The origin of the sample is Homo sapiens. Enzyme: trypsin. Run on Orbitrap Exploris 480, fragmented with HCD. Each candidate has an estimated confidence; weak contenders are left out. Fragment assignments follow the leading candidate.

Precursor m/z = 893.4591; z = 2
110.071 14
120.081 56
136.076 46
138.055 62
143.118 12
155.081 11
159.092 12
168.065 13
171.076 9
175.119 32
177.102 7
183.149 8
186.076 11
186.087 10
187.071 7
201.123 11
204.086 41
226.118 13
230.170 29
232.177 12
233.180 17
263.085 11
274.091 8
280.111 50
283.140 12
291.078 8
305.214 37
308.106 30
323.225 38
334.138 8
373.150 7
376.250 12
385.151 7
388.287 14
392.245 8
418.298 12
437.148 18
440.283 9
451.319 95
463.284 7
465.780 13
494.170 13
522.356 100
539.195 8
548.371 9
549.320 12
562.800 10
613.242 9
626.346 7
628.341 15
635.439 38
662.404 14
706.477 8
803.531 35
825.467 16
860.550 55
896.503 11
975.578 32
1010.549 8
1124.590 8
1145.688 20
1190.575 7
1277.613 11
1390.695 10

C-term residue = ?
Lysine, i.e. K.

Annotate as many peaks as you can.
- 522.356: y2+
- 451.319: y1+
- 120.081: F immonium
- 860.550: y6+
- 280.111: a2+
- 635.439: y3+
- 305.214: tag ion
- 803.531: y5+
- 975.578: y7+
- 308.106: b2+
- 1145.688: y9+
- 437.148: b3+
- 226.118: internal GPA
- 494.170: b4+
- 155.081: internal GP
- 334.138: internal FEG
- 706.477: y4+
- 187.071: internal EG

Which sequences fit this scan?
C(cam)FEGFGIDGPAIAK(tmtpro)
Estimated probability: 99%

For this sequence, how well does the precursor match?
By calculation the m/z is 893.4619, which means an error of -3.1 ppm.